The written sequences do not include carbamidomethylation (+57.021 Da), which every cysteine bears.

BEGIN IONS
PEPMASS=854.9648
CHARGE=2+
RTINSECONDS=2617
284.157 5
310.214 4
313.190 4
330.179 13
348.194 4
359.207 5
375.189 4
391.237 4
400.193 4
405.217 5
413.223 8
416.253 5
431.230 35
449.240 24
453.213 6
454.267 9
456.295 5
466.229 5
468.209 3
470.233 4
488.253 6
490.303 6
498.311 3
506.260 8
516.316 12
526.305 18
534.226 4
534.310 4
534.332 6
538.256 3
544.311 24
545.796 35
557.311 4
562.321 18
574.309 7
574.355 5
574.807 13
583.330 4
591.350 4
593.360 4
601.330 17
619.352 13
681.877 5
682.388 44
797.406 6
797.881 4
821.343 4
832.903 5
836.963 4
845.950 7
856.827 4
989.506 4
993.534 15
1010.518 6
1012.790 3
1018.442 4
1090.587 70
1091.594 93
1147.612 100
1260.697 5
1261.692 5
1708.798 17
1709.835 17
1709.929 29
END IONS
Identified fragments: 456.295: y4, 682.388: y6, 797.406: y7, 993.534: y9, 1090.587: y10, 545.796: y10^2, 1147.612: y11, 574.309: y11^2, 1260.697: y12, 348.194: b3, 449.240: b4, 562.321: b5, 619.352: b6, 330.179: b3-H2O, 431.230: b4-H2O, 544.311: b5-H2O, 601.330: b6-H2O, 534.332: a5, 591.350: a6, 845.950: parent-H2O^2, 506.260: internal PPVDP, 1091.594: y10+i, 1261.692: y12+i
First choice: FSLTIGPPVDPEALPR
Chance of being right: 0.99
Mods: none
Molecular formula: C79H125N19O23
Error: -2.6 ppm
Intensity explained: 68%
Backbone bonds with an ion: 8 of 15
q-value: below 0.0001
Precursor neutral mass: 1707.915 Da

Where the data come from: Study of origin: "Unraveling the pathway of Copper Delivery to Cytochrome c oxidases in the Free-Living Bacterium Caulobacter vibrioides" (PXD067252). Sample: Caulobacter vibrioides NA1000. Sample details: strain: NA1000; material: whole cells. Proteins were cut into peptides with trypsin. MS/MS acquired on timsTOF Pro.